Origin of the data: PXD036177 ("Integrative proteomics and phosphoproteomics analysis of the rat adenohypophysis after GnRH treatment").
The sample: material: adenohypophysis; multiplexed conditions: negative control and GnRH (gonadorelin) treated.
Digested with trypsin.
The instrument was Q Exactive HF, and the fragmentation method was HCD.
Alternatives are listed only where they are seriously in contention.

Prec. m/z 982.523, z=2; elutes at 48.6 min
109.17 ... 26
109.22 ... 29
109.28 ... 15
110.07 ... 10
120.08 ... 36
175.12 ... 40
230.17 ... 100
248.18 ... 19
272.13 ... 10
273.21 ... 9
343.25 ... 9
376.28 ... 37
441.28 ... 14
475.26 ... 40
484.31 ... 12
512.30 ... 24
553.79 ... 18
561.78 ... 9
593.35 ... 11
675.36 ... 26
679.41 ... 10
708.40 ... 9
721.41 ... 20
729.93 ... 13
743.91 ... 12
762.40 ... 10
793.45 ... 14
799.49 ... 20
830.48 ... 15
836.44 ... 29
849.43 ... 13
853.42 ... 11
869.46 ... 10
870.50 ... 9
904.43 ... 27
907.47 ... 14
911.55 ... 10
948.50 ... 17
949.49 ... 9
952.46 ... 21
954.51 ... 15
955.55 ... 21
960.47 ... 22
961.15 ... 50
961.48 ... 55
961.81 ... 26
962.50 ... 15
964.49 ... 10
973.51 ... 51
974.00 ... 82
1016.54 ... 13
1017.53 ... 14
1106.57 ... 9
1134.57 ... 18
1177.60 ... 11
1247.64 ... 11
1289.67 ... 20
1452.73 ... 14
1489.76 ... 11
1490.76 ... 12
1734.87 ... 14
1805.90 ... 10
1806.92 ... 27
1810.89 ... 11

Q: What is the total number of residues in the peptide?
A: 16 residues in total.

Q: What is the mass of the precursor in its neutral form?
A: 1963.031 Da, found by subtracting 1.00728 from the m/z and multiplying the difference by 2.

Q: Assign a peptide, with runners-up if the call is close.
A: [+229.1629]-PNAYSSVGELLESVNR, secure, 99%

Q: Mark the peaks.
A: 175.12 -> y_1, 230.17 -> whole tag, 272.13 -> y_2-17, 475.26 -> y_4, 484.31 -> a_3, 512.30 -> b_3, 675.36 -> b_4, 762.40 -> b_5, 830.48 -> y_7, 849.43 -> b_6, 948.50 -> b_7, 973.51 -> precursor-18(2+), 974.00 -> precursor-17(2+), 1016.54 -> y_9, 1106.57 -> a_9, 1134.57 -> b_9, 1247.64 -> b_10, 1289.67 -> y_12, 1452.73 -> y_13, 1489.76 -> b_12, 1490.76 -> b_12 iso1

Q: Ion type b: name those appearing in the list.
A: b3, b4, b5, b6, b7, b9, b10 and b12.

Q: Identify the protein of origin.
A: A-kinase anchor protein SPHKAP (Sphkap, P0C6C0), residues 626 to 641.

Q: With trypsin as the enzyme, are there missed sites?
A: Missed sites: 0.